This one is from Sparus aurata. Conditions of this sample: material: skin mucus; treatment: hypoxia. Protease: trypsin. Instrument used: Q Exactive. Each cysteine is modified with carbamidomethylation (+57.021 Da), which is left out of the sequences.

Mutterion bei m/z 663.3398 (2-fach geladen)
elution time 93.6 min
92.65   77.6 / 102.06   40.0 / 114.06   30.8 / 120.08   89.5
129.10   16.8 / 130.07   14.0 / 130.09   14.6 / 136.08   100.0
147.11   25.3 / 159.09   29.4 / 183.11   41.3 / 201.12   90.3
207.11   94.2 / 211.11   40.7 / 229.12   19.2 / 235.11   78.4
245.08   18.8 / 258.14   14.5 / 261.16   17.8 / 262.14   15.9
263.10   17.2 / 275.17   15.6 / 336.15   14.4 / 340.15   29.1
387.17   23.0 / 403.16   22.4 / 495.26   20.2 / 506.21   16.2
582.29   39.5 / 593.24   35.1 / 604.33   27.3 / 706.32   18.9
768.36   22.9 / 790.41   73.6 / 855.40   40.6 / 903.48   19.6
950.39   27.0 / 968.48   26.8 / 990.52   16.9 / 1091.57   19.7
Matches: {"AYTSIWTDLQK": "99%"}
Calculated monoisotopic mass: 1324.6663 Da | Error: -1.0 ppm | Explained intensity: 42% | Backbone bonds with an ion: 7 of 10 | Protein match: Adenylyl cyclase-associated protein (CAP1, A0A671U7N5) | Residues: 185-195 | Taxon: Sparus aurata | Neutral mass: 1324.665 Da
Ion assignments:
136.08,Imm-Y
207.11,a2
235.11,b2
790.41,y6
159.09,Imm-W
604.33,y5
147.11,y1
403.16,int. WTD
1091.57,y9
903.48,y7
990.52,y8
129.10,y1-H2O
275.17,y2
130.09,y1-NH3
258.14,y2-NH3
336.15,b3
Likely co-fragmented peptide: EVELSWSSFNK (2+, m/z 663.32): b2 229.12, y2 261.16, y4 495.26, y5 582.29, y6 768.36, y7 855.40, y8 968.48